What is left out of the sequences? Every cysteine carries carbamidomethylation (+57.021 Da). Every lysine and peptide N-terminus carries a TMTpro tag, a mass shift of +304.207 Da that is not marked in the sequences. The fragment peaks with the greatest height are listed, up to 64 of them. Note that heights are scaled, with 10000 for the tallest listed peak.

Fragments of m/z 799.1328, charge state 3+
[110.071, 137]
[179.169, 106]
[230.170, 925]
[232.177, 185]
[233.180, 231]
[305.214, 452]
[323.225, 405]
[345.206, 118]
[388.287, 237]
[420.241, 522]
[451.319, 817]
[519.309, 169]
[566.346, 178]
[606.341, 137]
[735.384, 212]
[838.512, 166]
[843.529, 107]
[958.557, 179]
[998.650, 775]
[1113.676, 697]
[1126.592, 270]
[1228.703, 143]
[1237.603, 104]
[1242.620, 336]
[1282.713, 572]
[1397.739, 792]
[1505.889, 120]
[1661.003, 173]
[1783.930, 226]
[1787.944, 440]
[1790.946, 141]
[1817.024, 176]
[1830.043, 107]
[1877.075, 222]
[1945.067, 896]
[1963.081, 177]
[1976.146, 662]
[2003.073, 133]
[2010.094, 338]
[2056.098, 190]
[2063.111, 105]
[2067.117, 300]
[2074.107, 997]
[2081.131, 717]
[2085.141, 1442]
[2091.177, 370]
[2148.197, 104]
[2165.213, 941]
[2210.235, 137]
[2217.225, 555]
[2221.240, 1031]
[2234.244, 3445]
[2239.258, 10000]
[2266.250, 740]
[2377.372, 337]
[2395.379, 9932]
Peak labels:
* 451.32 = y1 +K
* 566.35 = y2 +D
* 998.65 = y3 +K
* 1113.68 = y4 +D
* 1228.70 = y5 +D
* 1661.00 = y6 +K
* 1877.08 = y8 +SE
* 1976.15 = y9 +V
* 420.24 = b1 +D
* 519.31 = b2 +V
* 606.34 = b3 +S
* 735.38 = b4 +E
* 1282.71 = b6 +KD
* 1397.74 = b7 +D
* 1830.04 = b8 +K
* 1945.07 = b9 +D
* 2395.38 = prec
* 305.21 = tag ion
Peptide call: DVSEKDDKDK
Estimated probability: 99%
Elemental formula: C79[13C]28H179N17[15N]8O34
Theoretical neutral mass: 2394.3748 Da
Bond coverage: 9 of 9
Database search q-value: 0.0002
Protein: R3H domain containing 2 (R3hdm2, A0A0G2K4E8)
Location: 119-128

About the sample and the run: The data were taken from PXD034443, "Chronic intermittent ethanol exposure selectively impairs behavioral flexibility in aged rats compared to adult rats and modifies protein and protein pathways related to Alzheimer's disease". The analysed material came from Rattus norvegicus. Recorded for this sample: material: hippocampus; time: young adult (8 weeks old at start); tmt mix: ethanol gavage and water gavage rats; fraction: 24. The enzyme used for digestion was trypsin. MS used: Q Exactive HF.